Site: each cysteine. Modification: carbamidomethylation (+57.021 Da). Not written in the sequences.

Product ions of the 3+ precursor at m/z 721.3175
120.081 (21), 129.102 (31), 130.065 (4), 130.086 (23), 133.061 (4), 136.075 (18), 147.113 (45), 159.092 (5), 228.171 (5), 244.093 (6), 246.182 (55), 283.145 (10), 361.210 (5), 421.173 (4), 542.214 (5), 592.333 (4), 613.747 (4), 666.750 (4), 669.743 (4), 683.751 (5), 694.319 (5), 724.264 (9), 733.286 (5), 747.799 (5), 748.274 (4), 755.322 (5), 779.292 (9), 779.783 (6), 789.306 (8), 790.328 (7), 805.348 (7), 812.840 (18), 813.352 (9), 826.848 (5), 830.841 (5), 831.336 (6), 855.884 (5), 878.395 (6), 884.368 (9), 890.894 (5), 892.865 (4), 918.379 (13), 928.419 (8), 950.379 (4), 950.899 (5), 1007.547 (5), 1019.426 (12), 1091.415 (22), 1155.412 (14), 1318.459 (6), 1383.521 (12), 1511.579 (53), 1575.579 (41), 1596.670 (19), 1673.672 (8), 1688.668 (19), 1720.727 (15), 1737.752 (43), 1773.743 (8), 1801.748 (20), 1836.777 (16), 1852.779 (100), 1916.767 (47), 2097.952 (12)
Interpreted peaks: 147.11 y(1) | 246.18 y(2) | 361.21 y(3) | 1007.55 y(8) | 694.32 y(11)++ | 244.09 b(2) | 1155.41 b(9) | 1318.46 b(10) | 1575.58 b(12) | 1688.67 b(13) | 1801.75 b(14) | 1916.77 b(15) | 129.10 y(1)-H2O | 130.09 y(1)-NH3 | 228.17 y(2)-H2O | 1091.42 b(9)-CH4SO | 1383.52 b(11)-CH4SO | 1511.58 b(12)-CH4SO | 1737.75 b(14)-CH4SO | 1852.78 b(15)-CH4SO | 1773.74 a(14) | 421.17 int(YEQ) | 136.08 Y immonium
Peptide candidates:
#1 DQM(ox)QQQLNDYEQLLDVK and a calcium ion in place of two protons (+37.947 Da), position not fixed by the fragments, probability 90%
Protein match: Lamin-B1 (LMNB1, P20700) | Position in protein: 351-367 | Observed mass: 2160.931 Da

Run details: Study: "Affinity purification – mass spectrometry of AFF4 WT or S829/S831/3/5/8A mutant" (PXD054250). This one is from Homo sapiens. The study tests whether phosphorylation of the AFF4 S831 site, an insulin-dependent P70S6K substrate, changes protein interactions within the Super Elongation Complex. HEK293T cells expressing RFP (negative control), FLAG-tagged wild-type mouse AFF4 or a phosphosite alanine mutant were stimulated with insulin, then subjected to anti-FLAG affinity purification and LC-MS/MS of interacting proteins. Protein digestion was performed with trypsin. MS/MS acquired on Orbitrap Fusion Lumos. Fragment m/z values are singly charged equivalents where a charge could be assigned, and as recorded otherwise.